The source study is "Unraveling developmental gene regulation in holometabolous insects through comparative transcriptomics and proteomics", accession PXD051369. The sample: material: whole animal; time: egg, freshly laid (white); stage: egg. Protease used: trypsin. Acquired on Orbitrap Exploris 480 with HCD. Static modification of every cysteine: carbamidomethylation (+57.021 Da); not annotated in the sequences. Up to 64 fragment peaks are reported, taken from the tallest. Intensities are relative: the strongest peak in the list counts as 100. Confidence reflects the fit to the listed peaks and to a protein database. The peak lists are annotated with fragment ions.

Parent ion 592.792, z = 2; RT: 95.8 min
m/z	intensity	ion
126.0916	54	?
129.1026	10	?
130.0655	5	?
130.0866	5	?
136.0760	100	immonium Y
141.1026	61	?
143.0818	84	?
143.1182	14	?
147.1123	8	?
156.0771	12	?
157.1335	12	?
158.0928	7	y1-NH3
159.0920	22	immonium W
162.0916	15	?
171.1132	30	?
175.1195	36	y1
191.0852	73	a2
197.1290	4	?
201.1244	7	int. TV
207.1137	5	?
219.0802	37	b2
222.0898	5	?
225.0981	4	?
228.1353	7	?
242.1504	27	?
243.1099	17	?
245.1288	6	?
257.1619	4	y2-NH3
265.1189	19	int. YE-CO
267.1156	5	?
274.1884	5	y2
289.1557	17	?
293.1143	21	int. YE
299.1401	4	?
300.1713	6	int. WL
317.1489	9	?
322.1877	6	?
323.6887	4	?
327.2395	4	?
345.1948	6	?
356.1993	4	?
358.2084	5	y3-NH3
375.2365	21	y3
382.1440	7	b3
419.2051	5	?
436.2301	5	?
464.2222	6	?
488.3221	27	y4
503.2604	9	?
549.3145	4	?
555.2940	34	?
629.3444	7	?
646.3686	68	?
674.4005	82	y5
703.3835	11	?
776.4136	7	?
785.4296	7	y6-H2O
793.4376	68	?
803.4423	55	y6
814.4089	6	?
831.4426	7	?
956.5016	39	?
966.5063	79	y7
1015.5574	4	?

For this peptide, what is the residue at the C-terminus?
Arginine, written R.

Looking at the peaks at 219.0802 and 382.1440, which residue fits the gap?
The spacing comes out at 163.0638. That corresponds to tyrosine (Y), residue mass 163.0633.

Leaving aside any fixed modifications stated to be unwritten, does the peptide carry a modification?
No modifications to list.

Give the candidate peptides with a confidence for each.
SMYEWLTVR, probability 99%

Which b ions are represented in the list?
b2 and b3.

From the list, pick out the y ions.
y1, y2, y3, y4, y5, y6 and y7.